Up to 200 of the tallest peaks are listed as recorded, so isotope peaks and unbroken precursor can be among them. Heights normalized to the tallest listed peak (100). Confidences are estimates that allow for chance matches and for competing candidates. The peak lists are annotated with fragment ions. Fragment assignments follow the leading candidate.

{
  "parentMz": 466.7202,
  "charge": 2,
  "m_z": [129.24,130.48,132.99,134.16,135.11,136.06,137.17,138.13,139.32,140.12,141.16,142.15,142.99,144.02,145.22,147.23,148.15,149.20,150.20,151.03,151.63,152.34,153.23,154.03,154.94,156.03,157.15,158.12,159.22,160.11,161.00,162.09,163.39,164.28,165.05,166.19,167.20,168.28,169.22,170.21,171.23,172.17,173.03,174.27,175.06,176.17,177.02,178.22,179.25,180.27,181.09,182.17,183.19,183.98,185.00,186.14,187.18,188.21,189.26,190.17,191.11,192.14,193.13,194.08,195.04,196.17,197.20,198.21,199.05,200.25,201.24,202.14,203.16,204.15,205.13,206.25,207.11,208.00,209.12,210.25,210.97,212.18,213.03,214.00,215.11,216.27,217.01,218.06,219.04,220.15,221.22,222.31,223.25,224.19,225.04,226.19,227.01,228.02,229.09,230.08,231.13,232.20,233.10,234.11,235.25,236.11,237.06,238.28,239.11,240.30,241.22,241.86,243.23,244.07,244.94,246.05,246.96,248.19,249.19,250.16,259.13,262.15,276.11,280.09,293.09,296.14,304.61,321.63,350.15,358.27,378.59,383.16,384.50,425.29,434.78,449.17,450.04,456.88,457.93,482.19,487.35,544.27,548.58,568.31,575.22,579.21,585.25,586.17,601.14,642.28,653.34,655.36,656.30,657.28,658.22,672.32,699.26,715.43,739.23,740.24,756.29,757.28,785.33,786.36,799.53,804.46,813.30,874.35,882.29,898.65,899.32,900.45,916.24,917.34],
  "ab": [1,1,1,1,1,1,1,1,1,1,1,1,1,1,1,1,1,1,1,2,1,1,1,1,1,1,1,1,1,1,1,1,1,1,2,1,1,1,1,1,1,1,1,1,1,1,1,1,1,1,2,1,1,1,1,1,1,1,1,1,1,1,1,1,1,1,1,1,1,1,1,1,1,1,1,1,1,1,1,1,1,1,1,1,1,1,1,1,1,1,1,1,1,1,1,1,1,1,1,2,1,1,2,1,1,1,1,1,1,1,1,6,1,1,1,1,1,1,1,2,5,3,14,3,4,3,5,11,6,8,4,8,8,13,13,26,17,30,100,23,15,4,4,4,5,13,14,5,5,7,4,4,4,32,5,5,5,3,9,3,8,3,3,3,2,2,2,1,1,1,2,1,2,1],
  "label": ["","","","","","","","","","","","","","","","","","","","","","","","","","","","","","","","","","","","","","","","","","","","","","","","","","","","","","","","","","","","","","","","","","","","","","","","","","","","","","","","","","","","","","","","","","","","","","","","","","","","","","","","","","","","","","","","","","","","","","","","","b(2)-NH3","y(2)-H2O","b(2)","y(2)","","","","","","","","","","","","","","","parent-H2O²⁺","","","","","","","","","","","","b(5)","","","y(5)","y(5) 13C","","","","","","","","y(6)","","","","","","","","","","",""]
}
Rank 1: FQTM[Oxidation]EEK[Label:2H(4)], good
Formula: C39H57[2H]4N9O15S
Calculated mass: 931.4259 Da
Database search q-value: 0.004
Source protein: Large ribosomal subunit protein uL3 (RPL3, P39023)
Taxon: Homo sapiens

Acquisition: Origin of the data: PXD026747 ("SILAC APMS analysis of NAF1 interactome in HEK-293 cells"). Sample origin: Homo sapiens. The digestion used trypsin. Source instrument: LTQ Orbitrap Elite. Expect fragment mass errors of up to 0.5 m/z.